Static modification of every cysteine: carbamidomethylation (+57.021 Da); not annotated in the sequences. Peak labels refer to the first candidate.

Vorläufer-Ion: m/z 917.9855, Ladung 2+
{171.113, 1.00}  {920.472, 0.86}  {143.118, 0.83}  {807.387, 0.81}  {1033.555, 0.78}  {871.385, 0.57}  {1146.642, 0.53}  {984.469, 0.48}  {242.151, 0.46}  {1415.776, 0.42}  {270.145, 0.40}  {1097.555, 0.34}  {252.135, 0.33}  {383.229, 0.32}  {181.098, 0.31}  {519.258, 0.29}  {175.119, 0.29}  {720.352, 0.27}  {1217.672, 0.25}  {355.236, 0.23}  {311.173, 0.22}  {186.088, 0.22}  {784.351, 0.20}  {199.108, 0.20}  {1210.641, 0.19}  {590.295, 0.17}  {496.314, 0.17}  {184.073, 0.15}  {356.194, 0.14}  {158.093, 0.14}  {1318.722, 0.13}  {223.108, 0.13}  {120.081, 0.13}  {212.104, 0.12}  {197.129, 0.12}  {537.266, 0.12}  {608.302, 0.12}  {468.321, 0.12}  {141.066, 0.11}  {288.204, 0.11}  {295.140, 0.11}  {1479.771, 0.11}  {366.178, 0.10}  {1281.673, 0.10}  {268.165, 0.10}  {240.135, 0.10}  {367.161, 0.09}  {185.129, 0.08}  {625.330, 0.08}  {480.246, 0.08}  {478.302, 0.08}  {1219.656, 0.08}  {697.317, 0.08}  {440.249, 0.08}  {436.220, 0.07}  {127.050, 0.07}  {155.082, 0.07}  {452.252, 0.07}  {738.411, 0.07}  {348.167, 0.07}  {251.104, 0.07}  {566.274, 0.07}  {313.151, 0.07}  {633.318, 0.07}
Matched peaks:
143.12 a(2)
158.09 y(1)-NH3
171.11 b(2)
175.12 y(1)
242.15 b(3)
252.14 internal-PTA-H2O
270.15 internal-PTA
288.20 y(2)
295.14 internal-NPT-H2O
313.15 internal-NPT
356.19 b(4)
383.23 internal-PTAL
436.22 b(5)-NH3
496.31 internal-PTALL
537.27 b(6)-NH3
566.27 y(4)
608.30 b(7)-NH3
625.33 b(7)
633.32 y(5)-CH4SO
697.32 y(5)
720.35 y(6)-CH4SO
738.41 b(8)
784.35 y(6)
807.39 y(7)-CH4SO
871.39 y(7)
920.47 y(8)-CH4SO
984.47 y(8)
1033.56 y(9)-CH4SO
1097.56 y(9)
1146.64 y(10)-CH4SO
1210.64 y(10)
1217.67 y(11)-CH4SO
1281.67 y(11)
1318.72 y(12)-CH4SO
1415.78 y(13)-CH4SO
1479.77 y(13)
Interpretation: GLANPTALLLSSMM[Oxidation]MLR, 45%; GLANPTALLLSSMMM[Oxidation]LR, 45%; GLANPTALLLSSM[Oxidation]MMLR, 10%
Species: Neurospora crassa

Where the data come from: Organism of origin: Neurospora crassa. Sample conditions: strain: FGSC 2489; genotype: wild type; medium: Vogel's salts, pre-grown on 2% sucrose; treatment: cellobiose; dose: 0.5%; time: 2 minute. Digestion of the proteins employed trypsin. The instrument in this experiment was Q Exactive.